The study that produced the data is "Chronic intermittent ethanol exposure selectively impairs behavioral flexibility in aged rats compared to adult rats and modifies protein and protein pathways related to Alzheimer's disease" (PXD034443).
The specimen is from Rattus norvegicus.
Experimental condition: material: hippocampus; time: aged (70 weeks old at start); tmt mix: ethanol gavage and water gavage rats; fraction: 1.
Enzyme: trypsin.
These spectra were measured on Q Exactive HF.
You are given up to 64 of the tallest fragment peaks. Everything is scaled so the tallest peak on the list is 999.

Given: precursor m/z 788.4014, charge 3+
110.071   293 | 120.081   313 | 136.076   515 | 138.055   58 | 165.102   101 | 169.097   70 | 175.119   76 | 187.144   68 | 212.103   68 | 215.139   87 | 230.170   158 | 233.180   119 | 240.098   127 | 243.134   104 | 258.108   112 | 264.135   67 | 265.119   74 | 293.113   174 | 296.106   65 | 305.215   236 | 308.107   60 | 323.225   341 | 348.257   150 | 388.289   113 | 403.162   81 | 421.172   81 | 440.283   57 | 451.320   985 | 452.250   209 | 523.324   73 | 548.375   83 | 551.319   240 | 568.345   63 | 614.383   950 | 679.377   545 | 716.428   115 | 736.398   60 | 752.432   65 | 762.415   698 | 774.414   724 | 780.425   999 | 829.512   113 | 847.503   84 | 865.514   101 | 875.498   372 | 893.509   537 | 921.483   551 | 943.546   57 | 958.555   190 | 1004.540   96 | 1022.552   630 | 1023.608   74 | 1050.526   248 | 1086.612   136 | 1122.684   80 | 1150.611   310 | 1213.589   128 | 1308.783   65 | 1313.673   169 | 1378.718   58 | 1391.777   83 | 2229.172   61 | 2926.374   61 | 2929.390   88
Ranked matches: {"[+304.2071]-M[+15.9949]VQTLEQYEFC[+57.0215]YK[+304.2071]": "almost certain"}
Elemental formula: C94[13C]14H165N19[15N]4O31S2
Precursor error: -0.5 ppm
Share of listed intensity explained: 81%
Backbone bonds with an ion: 12 of 12
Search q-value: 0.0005
Observed mass: 2362.182 Da
Specificity: one end was not made by the enzyme
Residues whose order the peaks leave open: none
Ions assigned:
ion	m/z
imm F	120.081
imm Y	136.076
internal TL-CO	187.144
internal TL	215.139
internal EQ-H2O	240.098
internal LE	243.134
internal EQ	258.108
internal YE-CO	265.119
internal YE	293.113
tag ion	305.215
internal FC[+57.0215]	308.107
internal EQY-H2O	403.162
internal EQY	421.172
y1	451.320
b1	452.250
a2	523.324
b2	551.319
y2	614.383
b3	679.377
b4-CH4SO	716.428
a4	752.432
b4-H2O	762.415
y3	774.414
b4	780.425
b5-CH4SO	829.512
a5	865.514
b5-H2O	875.498
b5	893.509
y4	921.483
b6-CH4SO	958.555
b6-H2O	1004.540
b6	1022.552
y5	1050.526
b7-CH4SO	1086.612
b7	1150.611
y6	1213.589
b8	1313.673
b9-CH4SO	1378.718